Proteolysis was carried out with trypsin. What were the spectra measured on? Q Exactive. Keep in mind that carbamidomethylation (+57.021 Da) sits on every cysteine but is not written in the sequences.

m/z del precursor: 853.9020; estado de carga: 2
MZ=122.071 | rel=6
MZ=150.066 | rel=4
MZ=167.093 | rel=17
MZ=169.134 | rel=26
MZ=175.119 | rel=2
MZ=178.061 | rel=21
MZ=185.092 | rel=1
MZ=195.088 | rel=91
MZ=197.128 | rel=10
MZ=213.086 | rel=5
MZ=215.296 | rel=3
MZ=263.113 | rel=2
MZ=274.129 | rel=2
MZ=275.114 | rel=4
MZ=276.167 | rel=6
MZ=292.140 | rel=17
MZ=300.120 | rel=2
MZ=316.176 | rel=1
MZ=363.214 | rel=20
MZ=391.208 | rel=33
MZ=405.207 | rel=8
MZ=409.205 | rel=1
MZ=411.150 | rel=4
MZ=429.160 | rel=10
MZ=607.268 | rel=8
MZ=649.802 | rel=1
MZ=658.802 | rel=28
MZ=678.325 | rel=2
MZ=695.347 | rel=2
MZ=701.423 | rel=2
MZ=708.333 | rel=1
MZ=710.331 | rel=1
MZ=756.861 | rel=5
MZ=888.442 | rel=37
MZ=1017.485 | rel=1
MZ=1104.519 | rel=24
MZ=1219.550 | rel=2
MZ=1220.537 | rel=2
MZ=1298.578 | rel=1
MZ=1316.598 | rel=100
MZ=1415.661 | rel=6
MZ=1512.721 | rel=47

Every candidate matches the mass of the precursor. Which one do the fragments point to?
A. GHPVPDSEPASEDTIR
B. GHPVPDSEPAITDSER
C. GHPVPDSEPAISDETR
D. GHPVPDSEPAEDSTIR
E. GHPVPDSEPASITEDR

GHPVPDSEPAISDETR, option C. A count of matched b and y ions gives 14 for A, 15 for B, 17 for C, 14 for D and 14 for E.

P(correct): 0.99
Peaks accounted for: y1 = 175.12 | y2 = 276.17 | y3 = 405.21 | y5 = 607.27 | y8 = 888.44 | y9 = 1017.49 | y10 = 1104.52 | y11 = 1219.55 | y12 = 1316.60 | y12^2+ = 658.80 | y13 = 1415.66 | y13^2+ = 708.33 | y14 = 1512.72 | y14^2+ = 756.86 | b2 = 195.09 | b3 = 292.14 | b4 = 391.21 | y12-H2O = 1298.58 | y12-H2O^2+ = 649.80 | b3-H2O = 274.13 | a2 = 167.09 | a4 = 363.21 | internal PV-CO = 169.13 | internal PD-CO = 185.09 | internal PV = 197.13 | internal PD = 213.09 | internal PDS = 300.12 | internal PVPD = 409.21 | internal PDSE = 429.16